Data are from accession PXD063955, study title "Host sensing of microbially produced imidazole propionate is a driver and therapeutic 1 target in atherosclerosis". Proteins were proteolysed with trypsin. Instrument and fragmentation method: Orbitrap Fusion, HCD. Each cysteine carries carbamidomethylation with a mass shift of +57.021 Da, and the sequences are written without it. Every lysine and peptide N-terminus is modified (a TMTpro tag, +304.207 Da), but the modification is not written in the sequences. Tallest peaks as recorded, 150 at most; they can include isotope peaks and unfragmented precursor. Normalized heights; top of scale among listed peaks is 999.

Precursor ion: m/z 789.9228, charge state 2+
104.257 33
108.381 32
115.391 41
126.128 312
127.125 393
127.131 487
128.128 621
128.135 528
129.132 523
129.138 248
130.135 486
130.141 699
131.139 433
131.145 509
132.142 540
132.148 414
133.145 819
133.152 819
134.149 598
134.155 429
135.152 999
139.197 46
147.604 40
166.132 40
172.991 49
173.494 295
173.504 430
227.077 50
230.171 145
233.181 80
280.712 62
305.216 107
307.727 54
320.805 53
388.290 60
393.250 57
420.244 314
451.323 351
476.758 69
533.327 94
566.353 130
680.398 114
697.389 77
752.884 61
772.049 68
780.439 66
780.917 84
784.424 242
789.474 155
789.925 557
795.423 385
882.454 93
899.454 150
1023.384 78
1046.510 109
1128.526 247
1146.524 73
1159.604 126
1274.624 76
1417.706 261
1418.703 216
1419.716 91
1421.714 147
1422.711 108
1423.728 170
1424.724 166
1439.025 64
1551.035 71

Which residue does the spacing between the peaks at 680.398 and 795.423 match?
Difference 115.025, in line with aspartate (D) (residue mass 115.027).

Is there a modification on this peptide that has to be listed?
Modifications to report: none.

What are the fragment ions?
| m/z | ion |
|---|---|
| 451.323 | y1 |
| 566.353 | y2 |
| 697.389 | y3 |
| 784.424 | y4 |
| 899.454 | y5 |
| 1046.510 | y6 |
| 1159.604 | y7 |
| 420.244 | b1 |
| 533.327 | b2 |
| 680.398 | b3 |
| 795.423 | b4 |
| 882.454 | b5 |
| 1128.526 | b7 |
| 780.917 | precursor-H2O^2 |
| 789.925 | precursor^2 |
| 305.216 | whole tag |
| 126.128 | tag reporter |
| 127.125 | tag reporter |
| 127.131 | tag reporter |
| 128.128 | tag reporter |
| 128.135 | tag reporter |
| 129.132 | tag reporter |
| 129.138 | tag reporter |
| 130.135 | tag reporter |
| 130.141 | tag reporter |
| 131.139 | tag reporter |
| 131.145 | tag reporter |
| 132.142 | tag reporter |
| 132.148 | tag reporter |
| 133.145 | tag reporter |
| 133.152 | tag reporter |
| 134.149 | tag reporter |
| 134.155 | tag reporter |
| 135.152 | tag reporter |

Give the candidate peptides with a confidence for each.
1. DLFDSMDK (0.99)

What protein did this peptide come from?
Ubiquitin carboxyl-terminal hydrolase 14 (Usp14, Q9JMA1), residues 158 to 165.

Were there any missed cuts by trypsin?
Count: 0.

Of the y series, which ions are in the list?
y1, y2, y3, y4, y5, y6 and y7.

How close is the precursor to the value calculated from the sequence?
The deviation from the calculated m/z of 789.9201 is +3.4 ppm.